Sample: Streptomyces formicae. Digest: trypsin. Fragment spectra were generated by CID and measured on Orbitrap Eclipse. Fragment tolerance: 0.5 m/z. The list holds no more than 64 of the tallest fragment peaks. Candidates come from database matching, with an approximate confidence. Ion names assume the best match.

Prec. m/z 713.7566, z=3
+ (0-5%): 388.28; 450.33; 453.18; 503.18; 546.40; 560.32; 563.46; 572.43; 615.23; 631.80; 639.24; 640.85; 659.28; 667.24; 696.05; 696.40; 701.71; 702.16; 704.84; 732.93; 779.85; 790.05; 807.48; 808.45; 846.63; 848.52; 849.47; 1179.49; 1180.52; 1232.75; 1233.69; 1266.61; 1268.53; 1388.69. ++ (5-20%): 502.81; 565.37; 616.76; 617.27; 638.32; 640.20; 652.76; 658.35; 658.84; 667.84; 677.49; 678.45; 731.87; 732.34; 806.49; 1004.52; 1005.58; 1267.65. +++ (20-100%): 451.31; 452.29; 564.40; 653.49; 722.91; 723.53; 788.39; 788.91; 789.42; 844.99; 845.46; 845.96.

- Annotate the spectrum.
  - y1, 451.31
- y2, 564.40
- y3, 677.49
- y4, 806.49
- b3, 638.32
- b5, 848.52
- b7, 1004.52
- b7 2+, 502.81
- b8 2+, 560.32
- b9, 1232.75
- b9 2+, 616.76
- b10 2+, 667.84
- b11 2+, 732.34
- b12 2+, 788.91
- b13 2+, 845.46
- y2-H2O, 546.40
- b10-H2O 2+, 658.35
- b11-H2O 2+, 722.91
- y1 isotope, 452.29
- y2 isotope, 565.37
- b3 isotope, 639.24
- y4 isotope, 807.48

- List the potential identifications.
  1) [TMTpro]-GFEPIGVDLTELLK[TMTpro] 99%

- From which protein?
  NG,NG-dimethylarginine dimethylaminohydrolase 1 (KY5_4570, A0A291QDC9), residues 252 to 265.